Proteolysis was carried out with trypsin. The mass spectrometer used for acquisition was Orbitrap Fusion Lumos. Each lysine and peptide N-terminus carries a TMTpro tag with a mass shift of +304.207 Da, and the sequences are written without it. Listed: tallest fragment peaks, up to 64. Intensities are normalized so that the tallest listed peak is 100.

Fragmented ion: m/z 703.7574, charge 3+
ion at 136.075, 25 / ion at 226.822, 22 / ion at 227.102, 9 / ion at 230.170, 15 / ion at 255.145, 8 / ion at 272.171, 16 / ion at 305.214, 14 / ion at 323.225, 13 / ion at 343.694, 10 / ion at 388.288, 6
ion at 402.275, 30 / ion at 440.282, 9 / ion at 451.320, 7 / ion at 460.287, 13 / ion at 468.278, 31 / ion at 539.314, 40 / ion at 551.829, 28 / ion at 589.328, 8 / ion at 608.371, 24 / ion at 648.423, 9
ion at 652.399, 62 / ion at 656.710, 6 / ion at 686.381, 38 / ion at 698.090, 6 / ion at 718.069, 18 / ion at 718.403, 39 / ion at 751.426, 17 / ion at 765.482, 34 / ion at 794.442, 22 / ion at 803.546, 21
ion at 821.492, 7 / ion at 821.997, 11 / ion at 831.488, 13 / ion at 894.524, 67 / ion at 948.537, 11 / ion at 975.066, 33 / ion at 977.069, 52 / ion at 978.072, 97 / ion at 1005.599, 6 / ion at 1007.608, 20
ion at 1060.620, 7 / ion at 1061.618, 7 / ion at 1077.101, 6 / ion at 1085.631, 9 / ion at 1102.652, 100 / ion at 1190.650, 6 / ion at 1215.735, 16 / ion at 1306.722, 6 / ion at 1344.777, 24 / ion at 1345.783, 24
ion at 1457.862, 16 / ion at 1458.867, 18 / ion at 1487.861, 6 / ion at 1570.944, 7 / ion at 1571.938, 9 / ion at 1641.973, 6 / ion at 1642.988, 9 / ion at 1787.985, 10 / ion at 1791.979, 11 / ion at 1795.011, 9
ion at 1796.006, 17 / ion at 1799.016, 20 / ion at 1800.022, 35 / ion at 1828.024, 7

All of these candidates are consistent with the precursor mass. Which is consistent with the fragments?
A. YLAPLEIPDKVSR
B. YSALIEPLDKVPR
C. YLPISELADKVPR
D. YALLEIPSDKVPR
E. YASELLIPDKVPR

The answer is D.

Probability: 0.99
Fragment annotation:
* 272.171 = y2
* 803.546 = y4
* 402.275 = y4^2
* 1005.599 = y6
* 1102.652 = y7
* 551.829 = y7^2
* 1215.735 = y8
* 608.371 = y8^2
* 1344.777 = y9
* 1457.862 = y10
* 1570.944 = y11
* 1641.973 = y12
* 821.492 = y12^2
* 468.278 = b1
* 539.314 = b2
* 652.399 = b3
* 765.482 = b4
* 894.524 = b5
* 1007.608 = b6
* 1306.722 = b9
* 255.145 = y2-NH3
* 1085.631 = y7-NH3
* 440.282 = a1
* 831.488 = int PSDKV
* 136.075 = imm. Y
* 305.214 = whole tag
* 821.997 = y12^2 iso1
* 1345.783 = y9 iso1
* 1458.867 = y10 iso1
* 1571.938 = y11 iso1
* 1642.988 = y12 iso1